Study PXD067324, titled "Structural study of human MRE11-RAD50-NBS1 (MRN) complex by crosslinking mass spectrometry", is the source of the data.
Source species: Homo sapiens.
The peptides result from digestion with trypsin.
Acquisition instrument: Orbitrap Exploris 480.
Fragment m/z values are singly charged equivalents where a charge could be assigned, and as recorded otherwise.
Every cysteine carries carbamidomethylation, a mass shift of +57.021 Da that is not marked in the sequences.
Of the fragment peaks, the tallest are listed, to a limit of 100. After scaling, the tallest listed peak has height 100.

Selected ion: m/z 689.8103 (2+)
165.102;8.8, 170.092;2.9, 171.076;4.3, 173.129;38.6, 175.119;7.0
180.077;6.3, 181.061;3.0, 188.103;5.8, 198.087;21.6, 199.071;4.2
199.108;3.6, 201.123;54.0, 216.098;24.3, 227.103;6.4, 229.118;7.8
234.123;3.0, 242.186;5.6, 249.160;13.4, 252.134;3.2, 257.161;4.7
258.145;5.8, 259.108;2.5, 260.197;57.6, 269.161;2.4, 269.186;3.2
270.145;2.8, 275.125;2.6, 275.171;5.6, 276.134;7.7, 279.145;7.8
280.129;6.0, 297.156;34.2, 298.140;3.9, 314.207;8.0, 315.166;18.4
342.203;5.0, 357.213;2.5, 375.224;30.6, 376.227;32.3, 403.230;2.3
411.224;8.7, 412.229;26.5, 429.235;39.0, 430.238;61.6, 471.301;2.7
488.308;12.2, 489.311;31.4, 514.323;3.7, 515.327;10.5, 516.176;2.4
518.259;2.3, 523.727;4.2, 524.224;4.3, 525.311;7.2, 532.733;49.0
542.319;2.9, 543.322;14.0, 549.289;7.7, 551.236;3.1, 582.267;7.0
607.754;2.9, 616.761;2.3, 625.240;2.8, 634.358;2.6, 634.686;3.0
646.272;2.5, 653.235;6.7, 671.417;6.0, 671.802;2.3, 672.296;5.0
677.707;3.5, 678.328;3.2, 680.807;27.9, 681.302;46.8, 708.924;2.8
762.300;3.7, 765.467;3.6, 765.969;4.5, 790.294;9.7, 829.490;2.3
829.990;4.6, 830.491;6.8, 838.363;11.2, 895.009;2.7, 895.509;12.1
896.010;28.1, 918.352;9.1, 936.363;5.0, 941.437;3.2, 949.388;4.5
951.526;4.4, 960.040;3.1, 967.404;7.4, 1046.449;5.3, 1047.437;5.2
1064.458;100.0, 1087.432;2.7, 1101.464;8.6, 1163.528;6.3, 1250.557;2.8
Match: QSVPECEHHQK
Est. probability: 99%
Calculated monoisotopic mass: 1377.6095 Da
Error: -2.5 ppm
Intensity explained: 41%
Bond coverage: 9 of 10
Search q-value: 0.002
Peptide ends: one end was not made by the enzyme
Order taken from the database: P4-E5
Annotated peaks: [(275.17, "y2 +QK"), (412.23, "y3 +H"), (549.29, "y4 +H"), (678.33, "y5 +E"), (838.36, "y6 +C"), (1064.46, "y8 +PE"), (532.73, "y8 2+"), (1163.53, "y9 +V"), (582.27, "y9 2+"), (1250.56, "y10 +S"), (216.10, "b2 +QS"), (315.17, "b3 +V"), (616.76, "b10 2+"), (257.16, "y2-H2O"), (258.15, "y2-NH3"), (1046.45, "y8-H2O"), (1047.44, "y8-NH3"), (523.73, "y8-H2O 2+"), (524.22, "y8-NH3 2+"), (198.09, "b2-H2O"), (199.07, "b2-NH3"), (297.16, "b3-H2O"), (298.14, "b3-NH3"), (949.39, "b8-H2O"), (1087.43, "b9-NH3"), (607.75, "b10-H2O 2+"), (188.10, "a2"), (680.81, "parent-H2O 2+"), (681.30, "parent-NH3 2+"), (516.18, "PECE internal"), (653.24, "PECEH internal"), (790.29, "PECEHH internal")]